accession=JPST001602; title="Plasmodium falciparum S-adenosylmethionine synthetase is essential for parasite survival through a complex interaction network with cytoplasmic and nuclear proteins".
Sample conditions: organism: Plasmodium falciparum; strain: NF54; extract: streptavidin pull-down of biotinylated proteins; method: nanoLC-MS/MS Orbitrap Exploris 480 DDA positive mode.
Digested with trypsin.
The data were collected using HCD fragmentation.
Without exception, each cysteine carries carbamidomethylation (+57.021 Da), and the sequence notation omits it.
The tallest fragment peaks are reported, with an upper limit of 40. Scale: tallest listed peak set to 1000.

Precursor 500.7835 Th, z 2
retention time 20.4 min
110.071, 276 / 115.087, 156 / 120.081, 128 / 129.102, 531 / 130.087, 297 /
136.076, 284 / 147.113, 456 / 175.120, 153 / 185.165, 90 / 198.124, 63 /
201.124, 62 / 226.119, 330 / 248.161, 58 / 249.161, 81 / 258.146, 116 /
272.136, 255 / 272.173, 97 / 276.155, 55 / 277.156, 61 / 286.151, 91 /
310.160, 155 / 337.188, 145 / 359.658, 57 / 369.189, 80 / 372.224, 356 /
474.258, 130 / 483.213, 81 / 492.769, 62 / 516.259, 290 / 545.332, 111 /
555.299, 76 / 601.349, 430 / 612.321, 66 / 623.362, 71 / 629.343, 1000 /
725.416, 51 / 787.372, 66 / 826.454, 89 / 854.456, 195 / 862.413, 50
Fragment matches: y1 (147.113), y3 (372.224), b2 (272.136), b3 (369.189), b4 (516.259), b5 (629.343), b7 (854.456), y1-H2O (129.102), y1-NH3 (130.087), y2-NH3 (258.146), y7-H2O (826.454), b5-NH3 (612.321), a5 (601.349), PQ-CO internal (198.124), PQ internal (226.119), immonium F (120.081)
Peptide call: RDPFLPQK (secure, 99%)
Modifications: none | Precursor mass error: +2.3 ppm | Intensity explained: 65% | Bond coverage: 5 of 7 | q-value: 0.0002